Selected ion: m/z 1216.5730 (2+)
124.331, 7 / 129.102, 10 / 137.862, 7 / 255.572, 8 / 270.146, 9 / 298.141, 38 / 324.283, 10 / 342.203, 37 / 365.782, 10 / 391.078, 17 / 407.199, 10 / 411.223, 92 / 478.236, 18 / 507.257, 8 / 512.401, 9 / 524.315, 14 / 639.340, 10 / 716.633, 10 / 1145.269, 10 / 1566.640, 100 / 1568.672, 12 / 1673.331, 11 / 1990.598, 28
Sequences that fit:
  SN[-17.0265]IILDVKPWDDETDMVAMEK, 0.40
Measured neutral mass: 2431.131 Da
Ions assigned:
1566.640 y13
411.223 b4
298.141 b3
342.203 internal ILD
478.236 y4
524.315 b5
407.199 y3
129.102 y1-H2O
639.340 b6
270.146 a3

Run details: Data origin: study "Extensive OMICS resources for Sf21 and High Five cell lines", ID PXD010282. Organisms in this study: Spodoptera frugiperda and Trichoplusia ni. The sample: strain: High Five; material: cells; extract: tryptic peptides, high pH reversed-phase prefractionated; method: MaxQuant Andromeda peak list, HCD FTMS. Cleaved with trypsin. Multiply charged fragments may be listed at their singly charged m/z, since the data were charge-deconvoluted.